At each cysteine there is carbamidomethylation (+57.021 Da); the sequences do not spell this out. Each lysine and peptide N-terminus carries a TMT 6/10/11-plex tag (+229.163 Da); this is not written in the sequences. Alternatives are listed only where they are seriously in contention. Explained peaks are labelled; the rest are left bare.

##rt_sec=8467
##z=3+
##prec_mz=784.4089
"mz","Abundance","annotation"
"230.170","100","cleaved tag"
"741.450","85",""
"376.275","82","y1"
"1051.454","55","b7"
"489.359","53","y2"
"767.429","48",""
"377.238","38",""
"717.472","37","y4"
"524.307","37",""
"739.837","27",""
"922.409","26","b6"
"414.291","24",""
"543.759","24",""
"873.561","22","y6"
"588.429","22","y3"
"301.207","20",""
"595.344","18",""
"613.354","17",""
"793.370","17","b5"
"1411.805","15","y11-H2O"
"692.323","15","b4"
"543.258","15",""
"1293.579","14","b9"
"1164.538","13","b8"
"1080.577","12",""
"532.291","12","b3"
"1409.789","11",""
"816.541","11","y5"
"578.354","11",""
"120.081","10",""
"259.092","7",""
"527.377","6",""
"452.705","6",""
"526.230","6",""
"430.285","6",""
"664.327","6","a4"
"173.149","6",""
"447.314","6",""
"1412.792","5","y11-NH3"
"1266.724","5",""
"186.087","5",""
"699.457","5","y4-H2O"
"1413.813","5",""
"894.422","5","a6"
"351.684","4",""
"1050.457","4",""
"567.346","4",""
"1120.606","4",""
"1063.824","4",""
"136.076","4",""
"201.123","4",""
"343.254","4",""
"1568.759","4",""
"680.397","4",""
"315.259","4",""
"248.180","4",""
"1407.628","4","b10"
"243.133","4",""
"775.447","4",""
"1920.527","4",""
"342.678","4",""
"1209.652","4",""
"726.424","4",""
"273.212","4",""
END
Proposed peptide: STNCTEELENAGVEVLK
Estimated probability: 99%
Modified residues: only the fixed ones | Formula: C93[13C]8H169N23[15N]2O36S | Precursor mass error: -1.8 ppm | Protein: Glutathione reductase, mitochondrial (GSR, P00390) | Residues: 275-291 | Protein's organism: Homo sapiens | Neutral mass: 2350.205 Da | Cleavage: one end was not made by the enzyme | Order not fixed by the main ion series: S1-N3

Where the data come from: Source organism: Homo sapiens. The digestion used trypsin. Acquisition details: instrument Q Exactive, fragmentation HCD.